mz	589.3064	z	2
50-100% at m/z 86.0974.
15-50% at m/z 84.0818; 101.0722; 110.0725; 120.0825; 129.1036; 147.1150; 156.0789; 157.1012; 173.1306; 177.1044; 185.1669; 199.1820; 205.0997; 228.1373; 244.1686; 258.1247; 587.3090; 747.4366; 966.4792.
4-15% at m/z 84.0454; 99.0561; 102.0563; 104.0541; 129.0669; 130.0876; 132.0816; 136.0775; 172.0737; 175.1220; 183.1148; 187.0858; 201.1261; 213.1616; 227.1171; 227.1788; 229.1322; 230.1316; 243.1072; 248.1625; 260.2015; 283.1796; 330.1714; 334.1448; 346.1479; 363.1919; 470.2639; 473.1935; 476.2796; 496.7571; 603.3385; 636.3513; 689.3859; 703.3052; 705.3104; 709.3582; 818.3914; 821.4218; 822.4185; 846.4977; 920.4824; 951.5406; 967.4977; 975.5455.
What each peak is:
m/z 147.1150: y1
m/z 587.3090: y5
m/z 920.4824: y8
m/z 258.1247: b2
m/z 129.1036: y1-H2O
m/z 130.0876: y1-NH3
m/z 230.1316: a2
m/z 84.0454: imm E-H2O
m/z 84.0818: imm K-NH3
m/z 102.0563: imm E
m/z 120.0825: imm F
Rank 1: AWVSFPDVEK (speculative)

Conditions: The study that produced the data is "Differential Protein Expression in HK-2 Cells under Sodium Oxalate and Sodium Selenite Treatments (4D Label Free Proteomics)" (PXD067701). The sample is from Homo sapiens. Sample details: strain: HK-2; material: cells. Proteolysis: trypsin. Fragmentation: HCD; instrument: Q Exactive.